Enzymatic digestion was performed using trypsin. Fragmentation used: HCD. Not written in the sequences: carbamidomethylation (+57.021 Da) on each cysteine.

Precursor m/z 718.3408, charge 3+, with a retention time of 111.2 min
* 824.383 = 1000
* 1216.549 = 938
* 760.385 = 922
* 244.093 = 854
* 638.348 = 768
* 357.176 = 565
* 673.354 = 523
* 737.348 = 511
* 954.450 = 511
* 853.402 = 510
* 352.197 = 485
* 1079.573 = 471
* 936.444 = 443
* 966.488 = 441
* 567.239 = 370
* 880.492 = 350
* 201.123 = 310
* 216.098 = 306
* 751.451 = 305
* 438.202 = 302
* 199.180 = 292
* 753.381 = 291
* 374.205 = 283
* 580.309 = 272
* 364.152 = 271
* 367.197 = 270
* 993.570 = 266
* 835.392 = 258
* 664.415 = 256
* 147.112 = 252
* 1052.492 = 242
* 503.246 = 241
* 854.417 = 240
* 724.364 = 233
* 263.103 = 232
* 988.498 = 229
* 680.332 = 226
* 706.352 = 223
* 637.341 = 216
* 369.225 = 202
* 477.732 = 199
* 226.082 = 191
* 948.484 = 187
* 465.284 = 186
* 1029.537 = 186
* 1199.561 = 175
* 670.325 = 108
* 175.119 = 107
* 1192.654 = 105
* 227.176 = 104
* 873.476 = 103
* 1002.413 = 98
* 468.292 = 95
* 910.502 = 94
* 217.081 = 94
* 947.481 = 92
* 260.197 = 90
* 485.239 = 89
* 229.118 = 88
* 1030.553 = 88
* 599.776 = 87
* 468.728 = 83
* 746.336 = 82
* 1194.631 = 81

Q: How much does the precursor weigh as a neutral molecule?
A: It is 2152.001 Da, since (m/z − 1.00728) × 3 gives that value.

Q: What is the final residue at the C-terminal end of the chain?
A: K = lysine.

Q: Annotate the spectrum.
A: 147.112 is y1; 438.202 is y4; 567.239 is y5; 680.332 is y6; 737.348 is y7; 824.383 is y8; 1052.492 is y10; 1199.561 is y11; 352.197 is b3; 465.284 is b4; 580.309 is b5; 637.341 is b6; 724.364 is b7; 853.402 is b8; 954.450 is b9; 477.732 is b9++; 1216.549 is b11; 374.205 is y4-CH4SO; 503.246 is y5-CH4SO; 673.354 is y7-CH4SO; 760.385 is y8-CH4SO; 988.498 is y10-CH4SO; 706.352 is b7-H2O; 835.392 is b8-H2O; 936.444 is b9-H2O; 468.728 is b9-H2O++; 599.776 is b11-H2O++; 201.123 is IS internal; 217.081 is SE internal; 229.118 is LD internal; 263.103 is FD internal; 364.152 is TFD internal

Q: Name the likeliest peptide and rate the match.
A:
1. TLHLDGSETFDISGIESGM(+15.99)K	0.99